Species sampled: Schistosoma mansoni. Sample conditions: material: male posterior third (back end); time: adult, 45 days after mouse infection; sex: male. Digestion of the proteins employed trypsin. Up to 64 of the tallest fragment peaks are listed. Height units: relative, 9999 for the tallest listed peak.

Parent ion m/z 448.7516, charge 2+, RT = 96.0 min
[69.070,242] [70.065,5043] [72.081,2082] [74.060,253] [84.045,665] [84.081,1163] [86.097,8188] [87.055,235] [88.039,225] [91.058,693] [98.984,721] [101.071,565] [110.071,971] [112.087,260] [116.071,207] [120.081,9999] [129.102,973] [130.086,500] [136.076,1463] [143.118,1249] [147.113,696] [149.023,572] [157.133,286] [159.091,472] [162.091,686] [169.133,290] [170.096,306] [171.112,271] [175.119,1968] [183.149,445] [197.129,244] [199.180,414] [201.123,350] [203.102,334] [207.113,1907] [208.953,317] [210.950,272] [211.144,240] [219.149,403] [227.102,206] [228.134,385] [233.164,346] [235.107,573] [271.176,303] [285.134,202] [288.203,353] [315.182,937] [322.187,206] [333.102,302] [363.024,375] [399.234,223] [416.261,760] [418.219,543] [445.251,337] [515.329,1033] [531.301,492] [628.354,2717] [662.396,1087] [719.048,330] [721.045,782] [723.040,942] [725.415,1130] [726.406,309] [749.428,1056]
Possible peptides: {"FSFVQLR": "almost certain, 99%"}
Mods: none
Theoretical neutral mass: 895.4916 Da
Precursor error: -3.3 ppm
Measured neutral mass: 895.489 Da
Residues the ladder does not order: none
Assigned peaks:
175.119,y1
288.203,y2
416.261,y3
515.329,y4
662.396,y5
749.428,y6
235.107,b2
271.176,y2-NH3
399.234,y3-NH3
207.113,a2
228.134,VQ internal
72.081,immonium V
84.045,immonium Q-NH3
86.097,immonium L/I
101.071,immonium Q
112.087,immonium R-NH3
120.081,immonium F